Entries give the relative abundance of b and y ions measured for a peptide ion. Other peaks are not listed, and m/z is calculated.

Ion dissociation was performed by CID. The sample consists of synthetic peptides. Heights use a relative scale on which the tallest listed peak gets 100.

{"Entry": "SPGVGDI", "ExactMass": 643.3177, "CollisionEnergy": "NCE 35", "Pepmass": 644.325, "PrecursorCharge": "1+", "data": {"185.092": [2, "b2"], "242.114": [21, "b3"], "247.129": [5, "y2"], "304.150": [7, "y3"], "341.182": [57, "b4"], "398.203": [24, "b5"], "403.219": [12, "y4"], "460.240": [18, "y5"], "513.230": [100, "b6"], "557.293": [23, "y6"]}}

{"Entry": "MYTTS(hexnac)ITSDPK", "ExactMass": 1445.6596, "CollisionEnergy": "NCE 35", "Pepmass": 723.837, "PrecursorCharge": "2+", "data": {"244.166": [100, "y2"], "295.111": [62, "b2"], "359.193": [37, "y3"], "396.159": [31, "b3"], "446.225": [40, "y4"], "475.737": [14, "y7²⁺"], "497.206": [22, "b4"], "526.261": [3, "y8²⁺"], "547.272": [87, "y5"], "658.317": [13, "y10²⁺"], "660.356": [44, "y6"], "787.318": [2, "b5"], "900.402": [6, "b6"], "950.468": [59, "y7"], "1001.450": [55, "b7"], "1051.515": [13, "y8"], "1088.482": [3, "b8"], "1152.563": [53, "y9"], "1203.509": [91, "b9"], "1300.561": [11, "b10"], "1315.626": [2, "y10"]}}

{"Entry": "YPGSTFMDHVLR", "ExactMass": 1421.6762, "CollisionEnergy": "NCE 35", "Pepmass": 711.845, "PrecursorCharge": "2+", "data": {"261.123": [2, "b2"], "288.203": [4, "y2"], "318.145": [3, "b3"], "385.703": [1, "y6²⁺"], "387.271": [6, "y3"], "405.177": [4, "b4"], "459.237": [3, "y7²⁺"], "506.225": [3, "b5"], "509.761": [3, "y8²⁺"], "524.330": [46, "y4"], "553.277": [5, "y9²⁺"], "581.787": [32, "y10²⁺"], "624.790": [2, "b11²⁺"], "630.314": [100, "y11²⁺"], "639.357": [15, "y5"], "653.293": [3, "b6"], "770.398": [20, "y6"], "784.333": [2, "b7"], "899.360": [25, "b8"], "917.466": [25, "y7"], "1018.514": [21, "y8"], "1036.419": [3, "b9"], "1105.546": [8, "y9"], "1135.488": [5, "b10"], "1162.567": [26, "y10"], "1248.572": [7, "b11"], "1259.620": [1, "y11"]}}

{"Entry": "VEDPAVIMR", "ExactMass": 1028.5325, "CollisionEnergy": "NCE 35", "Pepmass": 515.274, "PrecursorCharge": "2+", "data": {"175.119": [3, "y1"], "229.118": [29, "b2"], "306.159": [10, "y2"], "344.145": [38, "b3"], "401.218": [17, "y7²⁺"], "419.243": [19, "y3"], "441.198": [2, "b4"], "465.739": [2, "y8²⁺"], "589.349": [4, "y5"], "611.304": [17, "b6"], "686.402": [60, "y6"], "724.388": [9, "b7"], "801.429": [100, "y7"], "855.428": [3, "b8"], "930.471": [6, "y8"]}}

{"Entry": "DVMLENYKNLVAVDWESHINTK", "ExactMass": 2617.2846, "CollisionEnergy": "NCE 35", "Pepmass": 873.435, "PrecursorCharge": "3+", "data": {"248.160": [1, "y2"], "346.143": [8, "b3"], "350.193": [2, "y6²⁺"], "362.203": [13, "y3"], "459.227": [7, "b4"], "475.287": [13, "y4"], "497.239": [2, "b8²⁺"], "507.754": [18, "y8²⁺"], "554.261": [6, "b9²⁺"], "565.267": [13, "y9²⁺"], "588.270": [16, "b5"], "610.803": [23, "b10²⁺"], "612.346": [17, "y5"], "614.801": [19, "y10²⁺"], "650.320": [21, "y11²⁺"], "660.337": [7, "b11²⁺"], "695.855": [22, "b12²⁺"], "699.378": [49, "y6"], "702.313": [5, "b6"], "745.390": [6, "b13²⁺"], "756.396": [6, "y13²⁺"], "813.418": [12, "y14²⁺"], "828.421": [43, "y7"], "865.376": [14, "b7"], "877.465": [3, "y15²⁺"], "895.943": [7, "b15²⁺"], "958.997": [11, "y16²⁺"], "960.464": [4, "b16²⁺"], "993.471": [7, "b8"], "1003.980": [3, "b17²⁺"], "1014.500": [48, "y8"], "1016.018": [38, "y17²⁺"], "1072.510": [32, "b18²⁺"], "1080.540": [59, "y18²⁺"], "1107.514": [29, "b9"], "1129.052": [29, "b19²⁺"], "1129.527": [100, "y9"], "1137.082": [51, "y19²⁺"], "1186.073": [29, "b20²⁺"], "1202.602": [37, "y20²⁺"], "1220.598": [29, "b10"], "1228.596": [36, "y10"], "1236.597": [12, "b21²⁺"], "1299.633": [49, "y11"], "1319.666": [21, "b11"], "1390.703": [14, "b12"], "1398.701": [8, "y12"], "1489.772": [10, "b13"], "1511.785": [2, "y13"], "1604.799": [15, "b14"], "1625.828": [2, "y14"], "1790.878": [1, "b15"], "1919.921": [1, "b16"]}}

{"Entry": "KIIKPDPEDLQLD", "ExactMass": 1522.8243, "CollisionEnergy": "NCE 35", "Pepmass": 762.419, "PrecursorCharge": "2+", "data": {"242.186": [4, "b2"], "247.129": [1, "y2"], "355.270": [11, "b3"], "375.187": [3, "y3"], "483.365": [17, "b4"], "488.271": [3, "y4"], "518.787": [1, "b9²⁺"], "575.329": [4, "b10²⁺"], "639.359": [43, "b11²⁺"], "695.445": [100, "b6"], "698.372": [3, "y12²⁺"], "829.394": [41, "y7"], "921.540": [5, "b8"], "1036.567": [27, "b9"], "1041.474": [21, "y9"], "1149.651": [18, "b10"], "1169.568": [10, "y10"], "1277.710": [4, "b11"], "1282.652": [4, "y11"], "1395.737": [3, "y12"]}}

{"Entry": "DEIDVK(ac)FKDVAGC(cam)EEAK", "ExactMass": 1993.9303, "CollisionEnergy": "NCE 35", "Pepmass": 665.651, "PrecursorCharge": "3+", "data": {"218.150": [2, "y2"], "245.077": [16, "b2"], "318.637": [2, "y5²⁺"], "347.193": [2, "y3"], "358.161": [6, "b3"], "382.666": [8, "y7²⁺"], "432.200": [6, "y8²⁺"], "445.219": [1, "b7²⁺"], "473.188": [5, "b4"], "476.235": [3, "y4"], "489.713": [2, "y9²⁺"], "509.266": [18, "b8²⁺"], "553.761": [5, "y10²⁺"], "566.780": [21, "b9²⁺"], "572.256": [15, "b5"], "616.314": [30, "b10²⁺"], "627.295": [10, "y11²⁺"], "636.266": [8, "y5"], "651.832": [27, "b11²⁺"], "680.343": [2, "b12²⁺"], "693.287": [58, "y6"], "712.348": [19, "y12²⁺"], "742.362": [10, "b6"], "760.359": [2, "b13²⁺"], "761.882": [14, "y13²⁺"], "764.324": [90, "y7"], "819.396": [73, "y14²⁺"], "824.880": [2, "b14²⁺"], "863.393": [9, "y8"], "875.938": [100, "y15²⁺"], "889.430": [16, "b7"], "924.920": [10, "b16²⁺"], "978.420": [34, "y9"], "1017.525": [4, "b8"], "1132.552": [20, "b9"], "1231.620": [3, "b10"]}}

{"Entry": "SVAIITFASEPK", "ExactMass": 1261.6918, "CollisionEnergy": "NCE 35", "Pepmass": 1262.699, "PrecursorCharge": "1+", "data": {"371.229": [18, "b4"], "373.208": [2, "y3"], "460.240": [31, "y4"], "484.313": [14, "b5"], "531.277": [27, "y5"], "585.361": [33, "b6"], "678.346": [64, "y6"], "732.429": [17, "b7"], "779.393": [100, "y7"], "803.466": [36, "b8"], "890.498": [15, "b9"], "892.477": [49, "y8"], "1005.562": [14, "y9"], "1019.541": [20, "b10"], "1076.599": [49, "y10"], "1116.594": [40, "b11"]}}

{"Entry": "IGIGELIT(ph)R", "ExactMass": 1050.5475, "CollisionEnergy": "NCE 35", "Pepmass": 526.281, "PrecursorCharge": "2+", "data": {"171.113": [4, "b2"], "175.119": [10, "y1"], "284.197": [15, "b3"], "341.218": [14, "b4"], "356.133": [13, "y2"], "384.686": [3, "y6²⁺"], "441.228": [100, "y7²⁺"], "469.217": [44, "y3"], "470.261": [26, "b5"], "582.301": [30, "y4"], "583.345": [20, "b6"], "696.429": [10, "b7"], "711.344": [14, "y5"], "768.365": [59, "y6"], "877.443": [6, "b8"], "881.449": [10, "y7"], "938.471": [13, "y8"]}}

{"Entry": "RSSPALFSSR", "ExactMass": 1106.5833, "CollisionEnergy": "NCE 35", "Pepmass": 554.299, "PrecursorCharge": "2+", "data": {"175.119": [17, "y1"], "244.140": [3, "b2"], "262.151": [7, "y2"], "331.172": [10, "b3"], "349.183": [7, "y3"], "423.727": [7, "b8²⁺"], "467.243": [3, "b9²⁺"], "496.251": [100, "y4"], "499.262": [17, "b5"], "609.336": [10, "y5"], "612.346": [50, "b6"], "680.373": [3, "y6"], "759.415": [53, "b7"], "777.425": [40, "y7"], "846.447": [30, "b8"], "864.457": [33, "y8"], "933.479": [37, "b9"], "951.489": [70, "y9"]}}

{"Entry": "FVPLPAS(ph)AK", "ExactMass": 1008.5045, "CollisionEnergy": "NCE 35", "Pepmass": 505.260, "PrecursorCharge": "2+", "data": {"247.144": [36, "b2"], "333.665": [9, "y6²⁺"], "382.191": [96, "y7²⁺"], "456.185": [16, "y4"], "457.281": [2, "b4"], "553.238": [6, "y5"], "554.334": [2, "b5"], "666.322": [1, "y6"], "763.375": [100, "y7"]}}

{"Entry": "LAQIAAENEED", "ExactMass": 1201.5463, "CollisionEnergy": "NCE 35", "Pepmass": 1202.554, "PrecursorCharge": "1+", "data": {"392.130": [1, "y3"], "426.271": [1, "b4"], "497.308": [7, "b5"], "506.173": [1, "y4"], "568.345": [9, "b6"], "635.216": [2, "y5"], "697.388": [44, "b7"], "706.253": [25, "y6"], "777.290": [33, "y7"], "811.431": [26, "b8"], "890.374": [13, "y8"], "940.473": [100, "b9"], "1018.432": [16, "y9"], "1069.516": [98, "b10"]}}

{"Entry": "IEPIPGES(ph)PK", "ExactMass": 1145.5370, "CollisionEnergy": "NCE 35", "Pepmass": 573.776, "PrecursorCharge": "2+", "data": {"243.134": [19, "b2"], "244.166": [2, "y2"], "340.187": [2, "b3"], "347.644": [2, "y6²⁺"], "404.186": [2, "y7²⁺"], "453.271": [100, "b4"], "517.234": [3, "y9²⁺"], "694.281": [25, "y6"], "807.365": [1, "y7"], "904.418": [54, "y8"]}}